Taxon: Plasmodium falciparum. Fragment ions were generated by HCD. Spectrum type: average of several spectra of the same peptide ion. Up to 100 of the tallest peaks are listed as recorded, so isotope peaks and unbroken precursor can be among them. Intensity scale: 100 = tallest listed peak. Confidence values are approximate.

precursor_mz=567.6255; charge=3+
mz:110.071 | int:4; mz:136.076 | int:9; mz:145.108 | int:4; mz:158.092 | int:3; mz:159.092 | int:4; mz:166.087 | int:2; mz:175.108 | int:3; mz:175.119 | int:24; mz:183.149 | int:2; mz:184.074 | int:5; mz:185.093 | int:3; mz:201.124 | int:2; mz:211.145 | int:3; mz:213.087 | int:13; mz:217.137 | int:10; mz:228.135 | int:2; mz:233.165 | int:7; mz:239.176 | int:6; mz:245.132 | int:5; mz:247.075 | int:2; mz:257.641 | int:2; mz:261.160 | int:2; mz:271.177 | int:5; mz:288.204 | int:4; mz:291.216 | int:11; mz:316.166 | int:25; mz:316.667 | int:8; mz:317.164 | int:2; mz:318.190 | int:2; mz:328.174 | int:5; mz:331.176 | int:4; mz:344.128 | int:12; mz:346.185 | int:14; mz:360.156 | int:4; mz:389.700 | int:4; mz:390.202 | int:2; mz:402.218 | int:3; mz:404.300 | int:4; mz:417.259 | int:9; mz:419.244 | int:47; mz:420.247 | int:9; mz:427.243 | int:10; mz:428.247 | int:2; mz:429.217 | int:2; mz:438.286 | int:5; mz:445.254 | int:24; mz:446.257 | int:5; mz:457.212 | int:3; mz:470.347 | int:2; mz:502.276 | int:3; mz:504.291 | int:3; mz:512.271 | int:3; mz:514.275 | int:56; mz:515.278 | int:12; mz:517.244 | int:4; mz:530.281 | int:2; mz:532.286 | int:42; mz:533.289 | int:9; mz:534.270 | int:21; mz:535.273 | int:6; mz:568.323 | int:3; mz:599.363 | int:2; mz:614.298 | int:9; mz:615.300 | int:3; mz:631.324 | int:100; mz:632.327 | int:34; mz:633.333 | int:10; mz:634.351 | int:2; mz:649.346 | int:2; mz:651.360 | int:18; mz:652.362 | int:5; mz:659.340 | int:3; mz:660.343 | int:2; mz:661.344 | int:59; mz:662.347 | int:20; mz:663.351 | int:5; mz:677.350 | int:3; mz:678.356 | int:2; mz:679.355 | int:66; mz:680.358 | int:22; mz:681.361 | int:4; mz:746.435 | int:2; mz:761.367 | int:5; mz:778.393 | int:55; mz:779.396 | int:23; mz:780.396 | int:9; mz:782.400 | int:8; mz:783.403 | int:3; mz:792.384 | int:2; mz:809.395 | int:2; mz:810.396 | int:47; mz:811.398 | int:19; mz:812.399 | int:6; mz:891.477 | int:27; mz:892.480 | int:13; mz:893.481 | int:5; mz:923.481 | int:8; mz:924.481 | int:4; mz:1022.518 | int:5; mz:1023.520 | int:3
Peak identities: y1+ = 175.119; y2+ = 288.204; y3+ = 419.244; y4+ = 534.270; y5+ = 631.324; y5++ = 316.166; y6+ = 778.393; y6++ = 389.700; y7+ = 891.477; y8+ = 1022.518; b3+ = 346.185; b4+ = 445.254; b5+ = 532.286; b6+ = 679.355; b7+ = 810.396; b8+ = 923.481; y1-NH3+ = 158.092; y2-NH3+ = 271.177; y3-NH3+ = 402.218; y4-NH3+ = 517.244; y5-NH3+ = 614.298; y6-NH3+ = 761.367; b3-H2O+ = 328.174; b4-H2O+ = 427.243; b5-H2O+ = 514.275; b6-H2O+ = 661.344; b7-H2O+ = 792.384; a3+ = 318.190; a4+ = 417.259; a5+ = 504.291; a6+ = 651.360; a7+ = 782.400; int(PD-CO) = 185.093; int(PD) = 213.087; int(MI-CO) = 217.137; int(IF-CO) = 233.165; int(MI) = 245.132; int(DM) = 247.075; int(IF) = 261.160; int(PDM) = 344.128; int(FPD) = 360.156; int(PDML) = 457.212; cleaved tag = 145.108; y5++ iso1 = 316.667; y5++ iso2 = 317.164; y6++ iso1 = 390.202; y3+ iso1 = 420.247; b4-H2O+ iso1 = 428.247; b4+ iso1 = 446.257; b5-H2O+ iso1 = 515.278; b5+ iso1 = 533.289; y4+ iso1 = 535.273; y5-NH3+ iso1 = 615.300; y5+ iso1 = 632.327; y5+ iso2 = 633.333; a6+ iso1 = 652.362; b6-H2O+ iso1 = 662.347; b6-H2O+ iso2 = 663.351; b6+ iso1 = 680.358; b6+ iso2 = 681.361; y6+ iso1 = 779.396; y6+ iso2 = 780.396; a7+ iso1 = 783.403; b7+ iso1 = 811.398; b7+ iso2 = 812.399; y7+ iso1 = 892.480; y7+ iso2 = 893.481; b8+ iso1 = 924.481; y8+ iso1 = 1023.520
Proposed peptide: [+144.1021]-GGSVSFMIFPDMLR
Posterior probability: 0.99
Mods: an iTRAQ 4-plex tag on the N-terminus; Calculated monoisotopic mass: 1699.8548 Da; Matched intensity: 91%; Bonds covered: 11 of 13; Residues whose order the peaks leave open: G1-S3